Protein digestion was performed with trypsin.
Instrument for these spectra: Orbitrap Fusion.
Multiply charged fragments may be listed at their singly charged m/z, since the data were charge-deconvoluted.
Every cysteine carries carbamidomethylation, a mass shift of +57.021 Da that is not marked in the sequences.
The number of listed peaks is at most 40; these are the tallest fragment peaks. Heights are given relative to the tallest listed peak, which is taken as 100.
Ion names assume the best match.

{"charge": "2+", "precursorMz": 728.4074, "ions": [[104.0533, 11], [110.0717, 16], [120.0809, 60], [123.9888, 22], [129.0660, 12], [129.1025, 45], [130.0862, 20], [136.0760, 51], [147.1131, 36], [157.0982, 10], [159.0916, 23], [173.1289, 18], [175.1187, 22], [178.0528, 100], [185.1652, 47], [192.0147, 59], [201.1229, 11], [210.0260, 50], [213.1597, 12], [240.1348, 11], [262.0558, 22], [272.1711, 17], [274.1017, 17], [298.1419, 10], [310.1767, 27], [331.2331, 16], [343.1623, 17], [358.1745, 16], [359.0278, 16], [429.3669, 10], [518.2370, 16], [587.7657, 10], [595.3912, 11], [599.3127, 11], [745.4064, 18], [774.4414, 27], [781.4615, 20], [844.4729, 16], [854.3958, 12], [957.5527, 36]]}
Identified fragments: y1-H2O (129.1025); y1-NH3 (130.0862); y1 (147.1131); y2-NH3 (201.1229); y3 (331.2331); b4 (343.1623); y7 (745.4064); y8 (844.4729); y9 (957.5527)
What it could be:
- LGGDGVLVADEVLAK - strong
Modifications: none
Theoretical neutral mass: 1454.7981 Da
Mass error: +1.5 ppm
Intensity explained: 22%
Cleavages seen: 6 of 14
Observed mass: 1454.800 Da